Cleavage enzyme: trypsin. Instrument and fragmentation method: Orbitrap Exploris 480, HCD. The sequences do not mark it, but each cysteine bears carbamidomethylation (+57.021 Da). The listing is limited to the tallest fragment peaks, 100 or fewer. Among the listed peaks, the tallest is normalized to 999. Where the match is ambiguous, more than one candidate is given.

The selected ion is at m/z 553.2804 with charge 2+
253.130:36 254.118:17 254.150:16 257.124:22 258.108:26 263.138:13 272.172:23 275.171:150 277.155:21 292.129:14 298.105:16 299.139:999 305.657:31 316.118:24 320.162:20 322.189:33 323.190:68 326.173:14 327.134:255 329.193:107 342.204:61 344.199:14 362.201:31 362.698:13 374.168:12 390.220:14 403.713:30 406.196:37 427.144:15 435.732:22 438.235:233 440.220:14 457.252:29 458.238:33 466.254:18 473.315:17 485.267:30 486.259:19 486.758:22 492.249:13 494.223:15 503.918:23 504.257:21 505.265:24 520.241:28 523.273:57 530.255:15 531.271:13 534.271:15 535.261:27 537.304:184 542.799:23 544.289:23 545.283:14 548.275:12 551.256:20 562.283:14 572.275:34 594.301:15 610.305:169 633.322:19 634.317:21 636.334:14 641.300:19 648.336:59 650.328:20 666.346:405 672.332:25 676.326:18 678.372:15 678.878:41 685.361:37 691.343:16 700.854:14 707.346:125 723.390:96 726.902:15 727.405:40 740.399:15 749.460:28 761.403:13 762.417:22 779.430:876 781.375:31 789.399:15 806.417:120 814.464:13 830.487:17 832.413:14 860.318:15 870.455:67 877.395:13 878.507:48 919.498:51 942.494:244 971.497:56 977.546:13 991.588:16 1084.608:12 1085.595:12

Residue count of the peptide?
The peptide is 9 residues long.

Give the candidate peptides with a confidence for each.
YYIEVYGAK - near certain

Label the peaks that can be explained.
  263.138 internal VY
  275.171 y3+
  277.155 internal YI
  292.129 internal YGA
  299.139 a2+
  320.162 internal VYG
  327.134 b2+
  342.204 internal IEV
  390.220 y7++
  406.196 internal YIE
  438.235 y4+
  440.220 b3+
  505.265 internal YIEV
  537.304 y5+
  551.256 b4-H2O+
  648.336 y6-H2O+
  666.346 y6+
  779.430 y7+
  942.494 y8+